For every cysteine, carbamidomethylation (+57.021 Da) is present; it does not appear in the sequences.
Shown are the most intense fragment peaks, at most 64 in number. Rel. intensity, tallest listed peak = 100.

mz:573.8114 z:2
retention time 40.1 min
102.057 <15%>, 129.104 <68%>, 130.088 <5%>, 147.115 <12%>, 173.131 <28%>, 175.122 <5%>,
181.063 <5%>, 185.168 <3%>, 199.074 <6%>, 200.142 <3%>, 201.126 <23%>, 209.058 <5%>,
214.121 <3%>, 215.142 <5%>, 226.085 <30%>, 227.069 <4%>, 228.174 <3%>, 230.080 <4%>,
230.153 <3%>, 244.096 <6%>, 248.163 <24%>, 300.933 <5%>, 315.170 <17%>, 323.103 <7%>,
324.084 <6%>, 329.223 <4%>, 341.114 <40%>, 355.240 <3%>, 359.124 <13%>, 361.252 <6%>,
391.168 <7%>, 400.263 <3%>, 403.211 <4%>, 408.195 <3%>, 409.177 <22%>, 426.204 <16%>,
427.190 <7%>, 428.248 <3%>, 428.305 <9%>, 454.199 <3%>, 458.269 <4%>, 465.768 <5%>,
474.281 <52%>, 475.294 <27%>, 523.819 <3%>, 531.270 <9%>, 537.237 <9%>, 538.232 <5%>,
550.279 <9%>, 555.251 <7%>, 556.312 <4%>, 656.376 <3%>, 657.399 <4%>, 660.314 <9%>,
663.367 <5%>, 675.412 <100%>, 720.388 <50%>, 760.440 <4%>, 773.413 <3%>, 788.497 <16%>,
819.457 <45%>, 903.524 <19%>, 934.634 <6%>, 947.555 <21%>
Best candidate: ENDITVNITK, 0.99
Molecular formula: C48H83N13O19
Explained intensity: 49%
Bond coverage: 7 of 9
Observed mass: 1145.608 Da
Order not shown by the fragments: E1-N2, T5-V6
Peak identities:
102.057 <15%> a1, 129.104 <68%> y1-H2O, 130.088 <5%> y1-NH3, 147.115 <12%> y1, 173.131 <28%> unassigned, 175.122 <5%> unassigned,
181.063 <5%> unassigned, 185.168 <3%> unassigned, 199.074 <6%> unassigned, 200.142 <3%> unassigned, 201.126 <23%> unassigned, 209.058 <5%> unassigned,
214.121 <3%> unassigned, 215.142 <5%> unassigned, 226.085 <30%> b2-H2O, 227.069 <4%> b2-NH3, 228.174 <3%> unassigned, 230.080 <4%> unassigned,
230.153 <3%> y2-H2O, 244.096 <6%> b2, 248.163 <24%> y2, 300.933 <5%> unassigned, 315.170 <17%> int. TVN, 323.103 <7%> unassigned,
324.084 <6%> unassigned, 329.223 <4%> unassigned, 341.114 <40%> b3-H2O, 355.240 <3%> unassigned, 359.124 <13%> b3, 361.252 <6%> y3,
391.168 <7%> unassigned, 400.263 <3%> unassigned, 403.211 <4%> unassigned, 408.195 <3%> unassigned, 409.177 <22%> unassigned, 426.204 <16%> unassigned,
427.190 <7%> unassigned, 428.248 <3%> unassigned, 428.305 <9%> unassigned, 454.199 <3%> b4-H2O, 458.269 <4%> y4-NH3, 465.768 <5%> unassigned,
474.281 <52%> unassigned, 475.294 <27%> y4, 523.819 <3%> unassigned, 531.270 <9%> unassigned, 537.237 <9%> unassigned, 538.232 <5%> unassigned,
550.279 <9%> unassigned, 555.251 <7%> b5-H2O, 556.312 <4%> unassigned, 656.376 <3%> unassigned, 657.399 <4%> y6-H2O, 660.314 <9%> unassigned,
663.367 <5%> unassigned, 675.412 <100%> y6, 720.388 <50%> unassigned, 760.440 <4%> unassigned, 773.413 <3%> unassigned, 788.497 <16%> y7,
819.457 <45%> unassigned, 903.524 <19%> y8, 934.634 <6%> unassigned, 947.555 <21%> unassigned
Probably mixed in: TVKVGINGFGR [z=2] - 175.122 (y1), 201.126 (b2), 329.223 (b3), 550.279 (y5), 663.367 (y6), 720.388 (y7), 819.457 (y8), 947.555 (y9)

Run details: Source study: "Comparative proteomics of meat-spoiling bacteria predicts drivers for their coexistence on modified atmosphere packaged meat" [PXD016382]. The sample: material: bacterial cells; medium: meat simulation medium; time: exponential growth phase. Proteolysis: trypsin. The instrument in this experiment was Q Exactive HF-X; ions were fragmented by HCD.